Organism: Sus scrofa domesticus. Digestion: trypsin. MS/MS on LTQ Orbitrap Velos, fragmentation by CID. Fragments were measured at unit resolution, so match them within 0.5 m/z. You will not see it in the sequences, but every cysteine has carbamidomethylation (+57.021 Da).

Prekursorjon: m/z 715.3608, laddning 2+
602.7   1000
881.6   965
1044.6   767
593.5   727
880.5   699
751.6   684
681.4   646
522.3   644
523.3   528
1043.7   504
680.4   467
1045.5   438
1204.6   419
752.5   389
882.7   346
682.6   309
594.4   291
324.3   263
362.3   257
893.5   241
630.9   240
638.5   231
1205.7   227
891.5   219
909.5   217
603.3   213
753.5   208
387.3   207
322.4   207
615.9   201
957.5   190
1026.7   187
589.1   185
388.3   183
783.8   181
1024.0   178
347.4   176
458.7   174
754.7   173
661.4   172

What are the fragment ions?
322.4 (y2 +FR); 522.3 (y4 +SL); 593.5 (y5 +A); 680.4 (y6 +S); 751.6 (y7 +A); 880.5 (y8 +E); 1043.7 (y9 +Y); 602.7 (y10^2 +C); 387.3 (b3 +LLC); 1026.7 (y9-NH3); 661.4 (b5-H2O); 594.4 (y5 isotope); 752.5 (y7 isotope)

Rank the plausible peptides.
LLCYEASASLFR
Match probability: 99%
Alternatives: none close

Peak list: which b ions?
b3.

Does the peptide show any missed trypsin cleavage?
Missed cleavages: none.

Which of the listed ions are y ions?
y2, y4, y5, y6, y7, y8, y9 and y10.